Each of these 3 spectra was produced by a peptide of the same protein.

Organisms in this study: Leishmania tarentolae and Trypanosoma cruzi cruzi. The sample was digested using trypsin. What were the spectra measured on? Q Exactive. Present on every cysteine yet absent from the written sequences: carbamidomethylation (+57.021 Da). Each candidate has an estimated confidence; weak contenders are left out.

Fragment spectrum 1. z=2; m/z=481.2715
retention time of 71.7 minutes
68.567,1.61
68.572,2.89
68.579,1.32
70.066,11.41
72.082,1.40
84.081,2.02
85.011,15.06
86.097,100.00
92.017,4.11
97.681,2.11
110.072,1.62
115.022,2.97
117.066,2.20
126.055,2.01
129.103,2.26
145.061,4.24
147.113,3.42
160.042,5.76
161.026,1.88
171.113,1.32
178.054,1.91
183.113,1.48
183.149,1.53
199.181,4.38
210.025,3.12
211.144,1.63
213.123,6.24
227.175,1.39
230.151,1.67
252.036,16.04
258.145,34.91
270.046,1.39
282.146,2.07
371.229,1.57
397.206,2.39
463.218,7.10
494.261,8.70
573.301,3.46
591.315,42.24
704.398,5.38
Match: SGLLPPSYK 99%
What each peak is:
  147.113 y1
  397.206 y3
  494.261 y4
  591.315 y5
  704.398 y6
  145.061 b2
  258.145 b3
  371.229 b4
  129.103 y1-H2O
  573.301 y5-H2O
  117.066 a2
  230.151 a3
  171.113 internal GL
  183.149 internal LP-CO
  199.181 internal LL-CO
  211.144 internal LP
  227.175 internal LL
  282.146 internal PPS
  70.066 imm. P
  84.081 imm. K-NH3
  86.097 imm. L/I

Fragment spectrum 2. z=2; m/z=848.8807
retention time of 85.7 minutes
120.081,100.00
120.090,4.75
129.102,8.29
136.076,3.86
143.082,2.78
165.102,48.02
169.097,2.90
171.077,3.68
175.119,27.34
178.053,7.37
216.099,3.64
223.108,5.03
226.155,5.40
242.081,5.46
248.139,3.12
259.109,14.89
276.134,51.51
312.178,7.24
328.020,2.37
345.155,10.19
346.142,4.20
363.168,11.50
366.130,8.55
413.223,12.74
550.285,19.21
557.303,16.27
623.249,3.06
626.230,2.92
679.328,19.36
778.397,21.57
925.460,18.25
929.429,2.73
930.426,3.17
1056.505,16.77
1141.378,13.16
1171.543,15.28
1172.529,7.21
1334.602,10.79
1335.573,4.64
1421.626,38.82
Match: FQSYDMFVEHTHR 99%
What each peak is:
  175.119 y1
  312.178 y2
  413.223 y3
  550.285 y4
  679.328 y5
  778.397 y6
  925.460 y7
  1056.505 y8
  1171.543 y9
  1334.602 y10
  1421.626 y11
  276.134 b2
  363.168 b3
  259.109 b2-NH3
  345.155 b3-H2O
  346.142 b3-NH3
  623.249 b5-H2O
  248.139 a2
  216.099 internal QS
  366.130 internal SYD
  120.081 imm. F
  136.076 imm. Y

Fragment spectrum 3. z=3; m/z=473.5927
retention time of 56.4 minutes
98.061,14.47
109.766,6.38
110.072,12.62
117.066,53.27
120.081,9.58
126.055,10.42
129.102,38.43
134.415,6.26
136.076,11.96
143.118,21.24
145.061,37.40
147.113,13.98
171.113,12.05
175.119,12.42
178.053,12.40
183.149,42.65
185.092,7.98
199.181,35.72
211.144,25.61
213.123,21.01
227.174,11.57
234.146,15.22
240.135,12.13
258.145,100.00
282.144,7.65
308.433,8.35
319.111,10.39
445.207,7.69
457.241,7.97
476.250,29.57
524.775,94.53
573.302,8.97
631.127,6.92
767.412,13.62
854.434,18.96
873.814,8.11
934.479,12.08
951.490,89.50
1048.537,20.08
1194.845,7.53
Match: SGLLPPSYKQNSK 99%
What each peak is:
  147.113 y1
  234.146 y2
  476.250 y4
  767.412 y6
  854.434 y7
  951.490 y8
  1048.537 y9
  524.775 y9(2+)
  145.061 b2
  258.145 b3
  129.102 y1-H2O
  240.135 b3-H2O
  117.066 a2
  143.118 internal GL-CO
  171.113 internal GL
  183.149 internal LP-CO
  185.092 internal PS
  199.181 internal LL-CO
  211.144 internal LP
  227.174 internal LL
  282.144 internal PPS
  445.207 internal PPSY
  573.302 internal PPSYK
  136.076 imm. Y

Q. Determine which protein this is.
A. Uncharacterized protein (LtaPh_2809900, A0A640KKK0, Leishmania tarentolae).

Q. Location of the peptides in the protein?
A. FQSYDMFVEHTHR (41-53), SGLLPPSYK (122-130), SGLLPPSYKQNSK (122-134).

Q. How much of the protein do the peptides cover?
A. The sequence coverage is 26 of 189 residues, equal to 14%.